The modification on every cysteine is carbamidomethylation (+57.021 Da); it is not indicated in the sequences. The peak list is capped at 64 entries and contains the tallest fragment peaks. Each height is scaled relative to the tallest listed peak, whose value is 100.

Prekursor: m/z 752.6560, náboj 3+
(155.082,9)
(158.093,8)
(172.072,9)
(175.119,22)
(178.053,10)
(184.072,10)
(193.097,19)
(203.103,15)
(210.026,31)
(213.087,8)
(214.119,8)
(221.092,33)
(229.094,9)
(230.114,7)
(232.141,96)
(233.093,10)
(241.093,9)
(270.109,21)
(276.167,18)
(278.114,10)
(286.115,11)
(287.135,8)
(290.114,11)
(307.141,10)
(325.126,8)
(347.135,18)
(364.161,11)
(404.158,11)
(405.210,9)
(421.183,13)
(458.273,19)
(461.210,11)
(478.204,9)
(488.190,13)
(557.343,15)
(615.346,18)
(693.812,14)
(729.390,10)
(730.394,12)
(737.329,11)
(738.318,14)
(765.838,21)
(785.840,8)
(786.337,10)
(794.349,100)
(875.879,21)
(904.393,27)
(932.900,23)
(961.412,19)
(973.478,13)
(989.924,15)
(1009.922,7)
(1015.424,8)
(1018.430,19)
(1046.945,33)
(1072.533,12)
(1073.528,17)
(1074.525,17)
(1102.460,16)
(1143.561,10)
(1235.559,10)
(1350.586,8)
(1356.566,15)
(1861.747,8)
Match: YGGGGGGYGGGGRSGGYNSYGGEGR
Probability correct: 0.99
Elemental formula: C93H130N32O35
Calculated mass: 2254.9376 Da
Precursor error: +3.8 ppm
Matched intensity: 51%
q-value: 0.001
Precursor neutral mass: 2254.946 Da
Cleavage: one end was not made by the enzyme
Fragment annotation: 175.12 (y1 +R) | 232.14 (y2 +G) | 737.33 (y15++) | 765.84 (y16++ +G) | 794.35 (y17++ +G) | 875.88 (y18++ +Y) | 904.39 (y19++ +G) | 932.90 (y20++ +G) | 961.41 (y21++ +G) | 989.92 (y22++ +G) | 1018.43 (y23++ +G) | 1046.95 (y24++ +G) | 221.09 (b2 +YG) | 278.11 (b3 +G) | 158.09 (y1-NH3) | 785.84 (y17-NH3++) | 1009.92 (y23-NH3++) | 488.19 (b7-H2O) | 193.10 (a2) | 172.07 (int(GGG)) | 229.09 (int(GGGG)) | 786.34 (y17-NH3++ 13C)

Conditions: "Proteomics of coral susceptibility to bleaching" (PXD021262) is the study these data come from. Recorded for this sample: organism: Montipora capitata; material: coral tissue and skeletal matrix. The digestion used trypsin. Instrument = Q Exactive; fragmentation = HCD.